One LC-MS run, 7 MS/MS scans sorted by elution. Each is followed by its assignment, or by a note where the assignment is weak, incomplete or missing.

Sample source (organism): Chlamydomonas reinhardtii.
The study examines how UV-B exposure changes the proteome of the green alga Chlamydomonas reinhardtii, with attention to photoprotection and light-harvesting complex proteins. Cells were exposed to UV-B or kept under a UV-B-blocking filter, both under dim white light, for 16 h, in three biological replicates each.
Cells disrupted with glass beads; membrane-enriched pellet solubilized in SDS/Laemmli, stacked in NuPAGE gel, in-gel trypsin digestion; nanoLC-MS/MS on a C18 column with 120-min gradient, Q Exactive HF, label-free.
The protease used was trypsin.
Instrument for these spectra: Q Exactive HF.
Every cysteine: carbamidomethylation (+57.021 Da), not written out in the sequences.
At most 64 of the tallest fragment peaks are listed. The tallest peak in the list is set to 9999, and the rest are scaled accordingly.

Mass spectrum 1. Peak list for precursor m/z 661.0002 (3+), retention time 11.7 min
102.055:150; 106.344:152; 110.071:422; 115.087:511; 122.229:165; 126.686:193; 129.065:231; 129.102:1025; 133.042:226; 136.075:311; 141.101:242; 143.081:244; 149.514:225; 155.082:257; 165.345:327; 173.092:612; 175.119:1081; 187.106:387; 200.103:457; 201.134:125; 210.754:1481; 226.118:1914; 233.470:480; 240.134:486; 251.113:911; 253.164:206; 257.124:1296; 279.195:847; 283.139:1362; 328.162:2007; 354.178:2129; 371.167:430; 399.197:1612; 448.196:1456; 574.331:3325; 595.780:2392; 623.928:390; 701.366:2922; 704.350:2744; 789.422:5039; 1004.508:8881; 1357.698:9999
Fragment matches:
- a2, 115.087
- int AG, 129.065
- b2, 143.081
- y1, 175.119
- b3, 200.103
- int PQ, 226.118
- int AAP, 240.134
- b4, 257.124
- b5, 328.162
- int QPQ, 354.178
- b6, 399.197
- y5, 574.331
- y7, 789.422
- y9, 1004.508
Peptide call: AAGGAAPQPQQSQSQSQLAR
P(correct): 99%
Other possibilities: nothing close
Theoretical neutral mass: 1979.9773 Da
Share of listed intensity explained: 49%
Measured neutral mass: 1979.979 Da
Residues the ladder does not order: P7-Q11, S12-Q13, S14-Q15, S16-A19

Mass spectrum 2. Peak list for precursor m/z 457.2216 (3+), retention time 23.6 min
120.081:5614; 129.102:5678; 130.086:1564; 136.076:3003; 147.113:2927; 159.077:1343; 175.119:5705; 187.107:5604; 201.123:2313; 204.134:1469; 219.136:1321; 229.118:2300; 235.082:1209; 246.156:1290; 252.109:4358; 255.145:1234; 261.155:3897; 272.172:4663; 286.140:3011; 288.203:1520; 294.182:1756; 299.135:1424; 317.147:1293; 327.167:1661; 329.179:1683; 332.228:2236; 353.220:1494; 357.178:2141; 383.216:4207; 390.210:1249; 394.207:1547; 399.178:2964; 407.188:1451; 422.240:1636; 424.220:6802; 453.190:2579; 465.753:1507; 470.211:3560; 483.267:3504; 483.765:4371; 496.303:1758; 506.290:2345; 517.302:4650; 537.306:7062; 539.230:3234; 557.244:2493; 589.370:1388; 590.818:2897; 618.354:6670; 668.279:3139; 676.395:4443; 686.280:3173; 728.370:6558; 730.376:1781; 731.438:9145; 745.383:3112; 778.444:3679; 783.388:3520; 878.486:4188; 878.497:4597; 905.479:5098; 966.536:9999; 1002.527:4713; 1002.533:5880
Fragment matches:
- imm F, 120.081
- y1-18, 129.102
- y1-17, 130.086
- imm Y, 136.076
- y1, 147.113
- b2-17, 235.082
- b2, 252.109
- y2, 261.155
- b3, 399.178
- y3-17, 407.188
- y3, 424.220
- b4-17, 453.190
- b4, 470.211
- y4, 537.306
- b5-18, 539.230
- b5, 557.244
- b6-18, 668.279
- b6, 686.280
Peptide call: NHFASEFIYNK
P(correct): 99%
Other possibilities: nothing close
Theoretical neutral mass: 1368.6463 Da
Share of listed intensity explained: 30%
Measured neutral mass: 1368.643 Da
Residues the ladder does not order: N1-H2
Apparently also in the isolation window: VSAASLLDVSTTTDKKGK (4+, m/z 456.00): b2 187.107, y2 204.134, b4 329.179, y3 332.228, y6 676.395, y8 878.497

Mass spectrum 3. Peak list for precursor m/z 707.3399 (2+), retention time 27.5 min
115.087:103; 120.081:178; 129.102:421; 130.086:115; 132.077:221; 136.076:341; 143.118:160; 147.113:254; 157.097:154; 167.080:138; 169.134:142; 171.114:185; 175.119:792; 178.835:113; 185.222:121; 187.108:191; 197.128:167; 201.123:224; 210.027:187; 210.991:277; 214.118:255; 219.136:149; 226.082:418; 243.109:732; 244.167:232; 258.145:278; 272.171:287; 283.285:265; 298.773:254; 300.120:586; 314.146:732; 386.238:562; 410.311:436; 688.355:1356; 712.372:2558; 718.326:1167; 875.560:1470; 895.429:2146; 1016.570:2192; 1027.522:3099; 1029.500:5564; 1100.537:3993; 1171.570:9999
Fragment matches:
- imm F, 120.081
- imm Y, 136.076
- y1, 175.119
- b2-17, 226.082
- b2, 243.109
- b3, 314.146
- y5, 712.372
- y8, 1029.500
- y9, 1100.537
- y10, 1171.570
Peptide call: NQAATTDNYFLR
P(correct): 90%
Other possibilities: nothing close
Theoretical neutral mass: 1412.6684 Da
Share of listed intensity explained: 59%
Measured neutral mass: 1412.665 Da
Residues the ladder does not order: N1-Q2, T5-D7, N8-L11

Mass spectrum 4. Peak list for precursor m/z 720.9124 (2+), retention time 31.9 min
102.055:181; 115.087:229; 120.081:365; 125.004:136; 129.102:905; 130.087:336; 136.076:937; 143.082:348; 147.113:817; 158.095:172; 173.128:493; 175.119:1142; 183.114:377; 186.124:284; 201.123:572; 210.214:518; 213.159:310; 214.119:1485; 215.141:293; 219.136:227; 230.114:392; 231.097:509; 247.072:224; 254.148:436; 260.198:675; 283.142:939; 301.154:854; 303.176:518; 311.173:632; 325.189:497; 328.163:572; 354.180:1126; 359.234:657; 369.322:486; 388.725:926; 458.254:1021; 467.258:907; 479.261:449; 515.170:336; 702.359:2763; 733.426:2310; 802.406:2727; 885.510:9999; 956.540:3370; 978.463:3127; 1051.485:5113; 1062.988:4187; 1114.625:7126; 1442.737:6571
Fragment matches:
- a2, 115.087
- y1-18, 129.102
- y1-17, 130.087
- b2, 143.082
- y1, 147.113
- a3, 186.124
- b3, 214.119
- int SAA, 230.114
- y2, 260.198
- b6-18, 467.258
- y11, 885.510
- y14, 1114.625
Peptide call: AAALSAAGGAAAGGLALK
P(correct): 90%
Other possibilities: nothing close
Theoretical neutral mass: 1439.8096 Da
Share of listed intensity explained: 34%
Measured neutral mass: 1439.810 Da
Residues the ladder does not order: S5-A7, G8-A16

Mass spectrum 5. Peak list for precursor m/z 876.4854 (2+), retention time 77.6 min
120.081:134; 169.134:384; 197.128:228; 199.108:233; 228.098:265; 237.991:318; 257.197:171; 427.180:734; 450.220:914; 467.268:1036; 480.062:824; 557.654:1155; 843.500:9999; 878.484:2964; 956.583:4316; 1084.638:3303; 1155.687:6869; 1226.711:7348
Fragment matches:
- int PV-28, 169.134
- int PV, 197.128
- b4, 427.180
- y8, 843.500
- y9, 956.583
- y10, 1084.638
- y11, 1155.687
- y12, 1226.711
Peptide call: DVDPVAAQIGAVNTLIR
P(correct): 90%
Other possibilities: nothing close
Theoretical neutral mass: 1750.9577 Da
Share of listed intensity explained: 81%
Measured neutral mass: 1750.956 Da
Residues the ladder does not order: D1-P4, G10-R17

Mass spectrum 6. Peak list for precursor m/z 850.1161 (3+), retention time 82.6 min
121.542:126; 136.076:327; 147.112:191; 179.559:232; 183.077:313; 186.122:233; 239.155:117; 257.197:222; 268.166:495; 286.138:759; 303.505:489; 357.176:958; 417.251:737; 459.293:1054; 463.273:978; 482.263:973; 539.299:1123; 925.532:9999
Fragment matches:
- imm Y, 136.076
- y1, 147.112
- int GK, 186.122
- b3, 286.138
- b4, 357.176
- y5, 459.293
- y10^2, 463.273
- y10, 925.532
Peptide call: GDIAYTVLDFGKVEDPAGLQAGLAK
P(correct): 60%
Other possibilities: another sequence or form (confidence 40%)
Measured neutral mass: 2547.326 Da

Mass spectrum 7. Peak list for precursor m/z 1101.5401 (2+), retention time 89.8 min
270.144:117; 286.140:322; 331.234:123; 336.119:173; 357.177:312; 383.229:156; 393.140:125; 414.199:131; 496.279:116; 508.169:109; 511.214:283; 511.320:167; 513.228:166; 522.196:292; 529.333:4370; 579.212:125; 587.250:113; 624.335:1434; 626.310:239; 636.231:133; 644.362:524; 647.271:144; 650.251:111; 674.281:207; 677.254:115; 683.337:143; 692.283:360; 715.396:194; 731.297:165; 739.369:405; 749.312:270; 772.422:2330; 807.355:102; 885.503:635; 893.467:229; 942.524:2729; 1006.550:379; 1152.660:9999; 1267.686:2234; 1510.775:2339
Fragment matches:
- int PTA, 270.144
- b3, 286.140
- y3, 331.234
- int GDY, 336.119
- b4, 357.177
- int PTAL, 383.229
- int GDYG, 393.140
- b5, 414.199
- b6-18, 511.214
- y5-18, 511.320
- int DYGW, 522.196
- y5, 529.333
- y6, 644.362
- b7-18, 674.281
- b7, 692.283
- y7, 715.396
- b8-18, 731.297
- b8, 749.312
- y8, 772.422
- y9, 885.503
- y10, 942.524
- y12, 1152.660
- y13, 1267.686
- y15, 1510.775
Peptide call: GDLAGDYGWDPLGLGADPTALK
P(correct): 99%
Other possibilities: nothing close
Theoretical neutral mass: 2201.0641 Da
Share of listed intensity explained: 88%
Measured neutral mass: 2201.066 Da
Residues the ladder does not order: G1-L3, D6-Y7, P11-L12, P18-T19, A20-K22